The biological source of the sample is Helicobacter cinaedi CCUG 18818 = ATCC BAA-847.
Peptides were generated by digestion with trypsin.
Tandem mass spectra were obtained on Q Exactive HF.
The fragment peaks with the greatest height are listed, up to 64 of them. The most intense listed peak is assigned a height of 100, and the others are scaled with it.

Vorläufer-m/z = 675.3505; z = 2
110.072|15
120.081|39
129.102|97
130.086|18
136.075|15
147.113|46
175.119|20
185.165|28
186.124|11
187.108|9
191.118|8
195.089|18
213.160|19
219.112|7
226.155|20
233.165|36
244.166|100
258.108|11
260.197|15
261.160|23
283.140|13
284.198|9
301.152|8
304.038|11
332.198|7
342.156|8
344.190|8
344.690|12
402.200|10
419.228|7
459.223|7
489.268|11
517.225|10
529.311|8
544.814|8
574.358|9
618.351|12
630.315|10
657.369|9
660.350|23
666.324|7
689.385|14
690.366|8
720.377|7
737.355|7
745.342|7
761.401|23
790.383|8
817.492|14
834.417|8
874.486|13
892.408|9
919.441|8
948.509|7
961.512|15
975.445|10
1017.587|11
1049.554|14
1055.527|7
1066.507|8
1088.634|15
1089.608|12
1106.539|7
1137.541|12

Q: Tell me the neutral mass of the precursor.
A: Neutral mass = 2 × (m/z − 1.00728) = 1348.686 Da.

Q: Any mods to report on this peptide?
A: Nope.

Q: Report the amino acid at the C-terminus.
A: K, that is, lysine.

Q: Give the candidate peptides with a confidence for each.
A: DGKTDIDFTIPK
Chance of being right: 99%

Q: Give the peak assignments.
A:
* 120.08 = imm. F
* 129.10 = y1-H2O
* 130.09 = y1-NH3
* 147.11 = y1
* 226.16 = y2-H2O
* 244.17 = y2
* 283.14 = b3-H2O
* 301.15 = b3
* 402.20 = b4
* 517.23 = b5
* 630.32 = b6
* 745.34 = b7
* 892.41 = b8
* 948.51 = y8
* 975.45 = b9-H2O
* 1049.55 = y9
* 1106.54 = b10
Likely interfering peptide: LFASLKDVNTLK (2+), giving y2 260.20, b2 261.16, b3 332.20, b4 419.23, y5 574.36, y6 689.39, y10 1088.63